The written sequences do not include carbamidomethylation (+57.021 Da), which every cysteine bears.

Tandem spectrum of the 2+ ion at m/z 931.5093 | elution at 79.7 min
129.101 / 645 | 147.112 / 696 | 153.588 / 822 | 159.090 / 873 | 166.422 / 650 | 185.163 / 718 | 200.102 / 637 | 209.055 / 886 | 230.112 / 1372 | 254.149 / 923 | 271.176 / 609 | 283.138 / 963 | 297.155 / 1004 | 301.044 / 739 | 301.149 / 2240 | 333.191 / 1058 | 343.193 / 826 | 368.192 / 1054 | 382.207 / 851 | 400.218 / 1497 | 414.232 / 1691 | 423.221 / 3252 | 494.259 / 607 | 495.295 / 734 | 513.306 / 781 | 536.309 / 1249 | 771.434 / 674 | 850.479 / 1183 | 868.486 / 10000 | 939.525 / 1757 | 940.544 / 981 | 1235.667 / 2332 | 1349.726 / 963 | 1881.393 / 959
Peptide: LTGAAVNPAQAPPLDLWK
Chance of being right: 0.99
Calculated monoisotopic mass: 1861.0098 Da | Bonds covered: 9 of 17 | Protein's organism: Nitrospira moscoviensis | Precursor neutral mass: 1861.004 Da | Stretches of unproven order: L1-A4, P8-Q10, P13-L16
Annotation: 147.11 y1 | 333.19 y2 | 771.43 y6 | 868.49 y7 | 939.53 y8 | 1235.67 y11 | 1349.73 y12 | 343.19 b4 | 414.23 b5 | 513.31 b6 | 129.10 y1-H2O | 850.48 y7-H2O | 254.15 b3-H2O | 495.30 b6-H2O | 200.10 internal AQ | 230.11 internal TGA | 283.14 internal NPA | 297.16 internal PAQ | 301.15 internal TGAA | 368.19 internal PAQA | 382.21 internal AVNP | 423.22 internal PPLD | 159.09 immonium W

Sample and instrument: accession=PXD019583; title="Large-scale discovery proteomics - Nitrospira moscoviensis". Sampled organism(s): Nitrospira moscoviensis. Sample details: run type: fraction series; strain: M-1; genome: NZ_CP011801.1; material: cells; medium: NOB mineral salts medium with nitrite; setting: membrane bioreactor, steady state; extract: soluble protein fraction, high pH reversed-phase fractionated; fraction: high pH fraction 8. The proteins had been digested by trypsin. The measurements were made on Q Exactive.